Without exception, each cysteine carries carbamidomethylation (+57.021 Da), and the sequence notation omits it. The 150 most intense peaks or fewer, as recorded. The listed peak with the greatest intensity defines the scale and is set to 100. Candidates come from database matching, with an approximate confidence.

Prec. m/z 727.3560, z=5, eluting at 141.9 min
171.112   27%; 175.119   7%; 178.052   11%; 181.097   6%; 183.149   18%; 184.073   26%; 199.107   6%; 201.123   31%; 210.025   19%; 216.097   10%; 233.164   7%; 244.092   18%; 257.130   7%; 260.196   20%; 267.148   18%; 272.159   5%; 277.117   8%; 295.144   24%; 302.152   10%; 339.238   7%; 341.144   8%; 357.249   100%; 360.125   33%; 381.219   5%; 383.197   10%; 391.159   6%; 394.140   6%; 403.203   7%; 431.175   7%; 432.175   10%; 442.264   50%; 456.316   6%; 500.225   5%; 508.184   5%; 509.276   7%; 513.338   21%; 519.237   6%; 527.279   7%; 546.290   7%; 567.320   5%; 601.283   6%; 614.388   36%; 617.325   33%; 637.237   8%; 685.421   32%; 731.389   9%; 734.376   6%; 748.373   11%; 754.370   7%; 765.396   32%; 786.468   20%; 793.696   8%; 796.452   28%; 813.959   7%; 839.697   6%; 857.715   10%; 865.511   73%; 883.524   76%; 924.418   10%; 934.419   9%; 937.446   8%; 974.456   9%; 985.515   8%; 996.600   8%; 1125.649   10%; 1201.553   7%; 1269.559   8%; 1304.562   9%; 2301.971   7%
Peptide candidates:
1. GLMTNTDNEVFAHYIFMDNEFFLPTATGVPLK [0.90]
Mods: none; Chemical formula: C167H246N38O49S2; Calculated mass: 3631.7367 Da; Error: +1.9 ppm; Bonds covered: 12 of 31; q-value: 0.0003; Source protein: Apolipoprotein B-100 isoform X1 (apobb.1, A0A1S3M8X5); Taxon: Salmo salar
Identified fragments:
b2 171.11
internal PT-18 181.10
internal PT 199.11
internal TN 216.10
internal NE 244.09
y2 260.20
internal FF-28 267.15
internal EF 277.12
internal FF 295.14
b3 302.15
y3-18 339.24
y3 357.25
internal NEF 391.16
internal FMD 394.14
b4 403.20
y9^2 442.26
y4 456.32
internal FMDN 508.18
y5 513.34
internal FAHY 519.24
internal PTATGV 527.28
y6 614.39
y7 685.42
y8 786.47
y9-18 865.51
y9 883.52
y10 996.60

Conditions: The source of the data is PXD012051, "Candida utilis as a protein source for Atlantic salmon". Derived from Salmo salar. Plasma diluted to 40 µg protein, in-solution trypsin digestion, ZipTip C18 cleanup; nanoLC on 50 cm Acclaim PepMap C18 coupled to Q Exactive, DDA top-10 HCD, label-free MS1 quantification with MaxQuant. Recorded for this sample: material: blood plasma. Protein cleavage by trypsin. Measured on Q Exactive.